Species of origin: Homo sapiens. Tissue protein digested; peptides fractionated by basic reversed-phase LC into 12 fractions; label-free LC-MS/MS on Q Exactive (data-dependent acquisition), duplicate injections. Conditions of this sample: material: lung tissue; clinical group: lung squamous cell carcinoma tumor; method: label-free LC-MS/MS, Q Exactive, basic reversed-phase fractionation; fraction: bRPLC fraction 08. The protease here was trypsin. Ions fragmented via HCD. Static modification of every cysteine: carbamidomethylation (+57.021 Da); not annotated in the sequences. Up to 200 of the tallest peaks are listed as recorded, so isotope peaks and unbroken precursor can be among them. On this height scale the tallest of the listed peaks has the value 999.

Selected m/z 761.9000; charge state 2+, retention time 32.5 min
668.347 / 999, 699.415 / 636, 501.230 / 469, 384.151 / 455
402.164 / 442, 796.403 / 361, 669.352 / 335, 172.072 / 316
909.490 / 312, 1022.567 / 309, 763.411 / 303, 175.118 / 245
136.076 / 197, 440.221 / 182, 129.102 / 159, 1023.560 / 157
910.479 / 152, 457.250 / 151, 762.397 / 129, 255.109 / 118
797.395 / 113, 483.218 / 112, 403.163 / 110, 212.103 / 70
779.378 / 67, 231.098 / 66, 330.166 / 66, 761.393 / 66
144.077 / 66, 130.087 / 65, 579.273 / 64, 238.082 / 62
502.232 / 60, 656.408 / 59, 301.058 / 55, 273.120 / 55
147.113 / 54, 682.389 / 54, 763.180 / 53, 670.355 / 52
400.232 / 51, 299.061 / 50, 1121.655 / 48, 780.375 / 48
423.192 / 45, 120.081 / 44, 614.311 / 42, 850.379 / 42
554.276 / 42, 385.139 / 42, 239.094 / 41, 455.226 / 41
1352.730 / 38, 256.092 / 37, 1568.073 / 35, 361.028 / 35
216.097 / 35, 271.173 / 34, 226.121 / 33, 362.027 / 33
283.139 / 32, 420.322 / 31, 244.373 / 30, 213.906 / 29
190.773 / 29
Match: (carb)-QTEVLLQPNPNAR
Confidence: almost certain
Next best: nothing close
Modifications: carbamylation on the N-terminus; Chemical formula: C64H107N21O22; Calculated monoisotopic mass: 1521.7900 Da; Precursor mass error: -3.0 ppm; Neutral mass: 1521.785 Da; Residues the ladder does not order: P8-N9, P10-A12
Peak annotations: 175.118 [y1] | 457.250 [y4] | 668.347 [y6] | 796.403 [y7] | 909.490 [y8] | 1022.567 [y9] | 1121.655 [y10] | 172.072 [b1] | 273.120 [b2] | 402.164 [b3] | 501.230 [b4] | 614.311 [b5] | 440.221 [y4-NH3] | 554.276 [y5-NH3] | 779.378 [y7-NH3] | 255.109 [b2-H2O] | 256.092 [b2-NH3] | 384.151 [b3-H2O] | 385.139 [b3-NH3] | 483.218 [b4-H2O] | 144.077 [a1] | 212.103 [int PN] | 231.098 [int TE] | 283.139 [int PNA] | 330.166 [int TEV] | 403.163 [b3 isotope] | 502.232 [b4 isotope] | 669.352 [y6 isotope] | 670.355 [y6 2nd isotope] | 780.375 [y7-NH3 isotope]